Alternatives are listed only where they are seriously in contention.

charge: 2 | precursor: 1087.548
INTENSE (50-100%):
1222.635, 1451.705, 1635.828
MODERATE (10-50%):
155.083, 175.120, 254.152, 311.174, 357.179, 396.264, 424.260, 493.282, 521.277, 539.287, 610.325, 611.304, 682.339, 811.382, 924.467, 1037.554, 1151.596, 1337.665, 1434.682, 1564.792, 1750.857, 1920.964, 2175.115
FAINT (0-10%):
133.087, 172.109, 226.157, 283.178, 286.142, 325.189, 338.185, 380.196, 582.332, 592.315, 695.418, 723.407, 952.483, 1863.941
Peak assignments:
y1	175.12
y2	338.19
y4	611.30
y5	682.34
y6	811.38
y7	924.47
y8	1037.55
y9	1151.60
y10	1222.64
y11	1337.67
y12	1451.71
y13	1564.79
y14	1635.83
y15	1750.86
y16	1863.94
y17	1920.96
b2	155.08
b3	254.15
b4	311.17
b5	424.26
b6	539.29
b7	610.33
b8	723.41
b10	952.48
y12-NH3	1434.68
b6-H2O	521.28
b7-H2O	592.32
a3	226.16
a4	283.18
a5	396.26
a7	582.33
a8	695.42
int. GLD	286.14
int. GLDA	357.18
Plausible peptides:
1. PGVGLDAINDANLLEAC(cam)IYR: confident
Mods: carbamidomethylation on C17
Monoisotopic mass: 2173.0838 Da
Explained intensity: 94%
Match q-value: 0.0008
Organism: Homo sapiens
Precursor neutral mass: 2173.081 Da

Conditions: Taxonomy: Homo sapiens. Sample details: strain: Jurkat clone E6-1; material: cells; medium: RPMI-1640 with 10% FBS. The digest was prepared with trypsin. Spectrometer: Q Exactive. Multiply charged fragments may be listed at their singly charged m/z, since the data were charge-deconvoluted.